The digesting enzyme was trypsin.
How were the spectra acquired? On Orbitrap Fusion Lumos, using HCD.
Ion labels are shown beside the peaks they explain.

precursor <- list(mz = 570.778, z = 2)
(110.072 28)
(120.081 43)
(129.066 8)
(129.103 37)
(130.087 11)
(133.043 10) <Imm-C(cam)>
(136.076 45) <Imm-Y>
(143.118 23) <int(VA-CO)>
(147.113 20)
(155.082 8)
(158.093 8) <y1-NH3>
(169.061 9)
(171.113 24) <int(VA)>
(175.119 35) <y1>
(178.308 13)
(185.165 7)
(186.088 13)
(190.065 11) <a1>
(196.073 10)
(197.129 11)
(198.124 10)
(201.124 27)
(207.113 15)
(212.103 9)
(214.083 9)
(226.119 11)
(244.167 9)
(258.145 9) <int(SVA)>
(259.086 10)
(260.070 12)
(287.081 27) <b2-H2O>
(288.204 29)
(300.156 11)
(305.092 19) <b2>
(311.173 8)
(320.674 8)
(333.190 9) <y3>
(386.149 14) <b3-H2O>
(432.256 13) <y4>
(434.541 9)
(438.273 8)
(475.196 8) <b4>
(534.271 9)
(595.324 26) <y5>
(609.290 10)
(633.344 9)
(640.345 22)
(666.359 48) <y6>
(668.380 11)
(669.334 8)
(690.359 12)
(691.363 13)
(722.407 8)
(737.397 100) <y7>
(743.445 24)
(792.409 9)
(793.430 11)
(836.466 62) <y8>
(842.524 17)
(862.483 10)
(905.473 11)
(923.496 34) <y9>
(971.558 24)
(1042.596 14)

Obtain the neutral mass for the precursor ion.
1139.541 Da, which is the difference m/z − 1.00728 multiplied by 2.

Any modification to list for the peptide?
Yes. To report: carbamidomethylation on the N-terminus and carbamidomethylation on C1.

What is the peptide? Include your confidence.
1) [+57.0215]-C[+57.0215]SVAAYVSAR [probable, 90%]

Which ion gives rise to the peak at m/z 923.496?
The identity of the m/z 923.496 peak is y9: the last 9 residues (SVAAYVSAR), charge 1+.

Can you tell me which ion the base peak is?
That's y7 at m/z 737.397, in other words the last 7 residues (AAYVSAR), charge 1+.